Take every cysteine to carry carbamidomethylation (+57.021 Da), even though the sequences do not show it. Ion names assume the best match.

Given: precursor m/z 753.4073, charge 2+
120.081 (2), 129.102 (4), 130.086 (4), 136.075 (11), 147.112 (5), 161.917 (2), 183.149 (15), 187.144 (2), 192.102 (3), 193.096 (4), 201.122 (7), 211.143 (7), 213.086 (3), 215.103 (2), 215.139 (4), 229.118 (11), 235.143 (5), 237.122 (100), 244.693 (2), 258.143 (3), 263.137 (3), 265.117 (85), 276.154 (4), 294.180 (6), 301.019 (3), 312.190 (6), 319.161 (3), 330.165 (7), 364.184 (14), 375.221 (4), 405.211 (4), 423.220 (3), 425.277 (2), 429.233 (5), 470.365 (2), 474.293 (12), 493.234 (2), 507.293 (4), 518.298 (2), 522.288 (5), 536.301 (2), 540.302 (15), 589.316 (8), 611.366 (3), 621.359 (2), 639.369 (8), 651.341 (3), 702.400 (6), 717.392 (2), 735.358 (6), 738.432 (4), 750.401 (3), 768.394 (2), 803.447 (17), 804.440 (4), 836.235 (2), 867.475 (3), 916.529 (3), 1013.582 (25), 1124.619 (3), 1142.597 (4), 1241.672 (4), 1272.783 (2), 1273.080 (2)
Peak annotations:
147.11 y1 +K
276.15 y2 +E
375.22 y3 +V
474.29 y4 +V
589.32 y5 +D
702.40 y6 +L
803.45 y7 +T
916.53 y8 +I
1013.58 y9 +P
507.29 y9++
265.12 b2 +TY
364.18 b3 +V
129.10 y1-H2O
130.09 y1-NH3
258.14 y2-H2O
1124.62 y10-H2O
237.12 a2
183.15 internal PI-CO
187.14 internal IT-CO
201.12 internal VE-CO
211.14 internal PI
215.10 internal DV
215.14 internal IT
229.12 internal VE
235.14 internal YV-CO
263.14 internal YV
294.18 internal PIT-H2O
312.19 internal PIT
330.17 internal TLD
429.23 internal TLDV
540.30 internal PITLD
639.37 internal PITLDV
136.08 immonium Y
First choice: TYVEPITLDVVEK, high
PTMs: none | Formula: C69H112N14O23 | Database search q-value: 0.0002 | From protein: Carbamoyl phosphate synthase large chain (carB, A0A0K2GFT3) | Location: 64-76 | Species: Nitrospira moscoviensis | Precursor neutral mass: 1504.800 Da | Order not fixed by the main ion series: T1-Y2

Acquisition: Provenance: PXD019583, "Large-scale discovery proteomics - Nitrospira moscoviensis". The sample under study is from Nitrospira moscoviensis. Recorded for this sample: run type: fraction series; strain: M-1; genome: NZ_CP011801.1; material: cells; medium: NOB mineral salts medium with nitrite; setting: membrane bioreactor, steady state; extract: soluble protein fraction, high pH reversed-phase fractionated; fraction: high pH fraction 3. Peptides were generated by digestion with trypsin. The spectra were recorded on Q Exactive.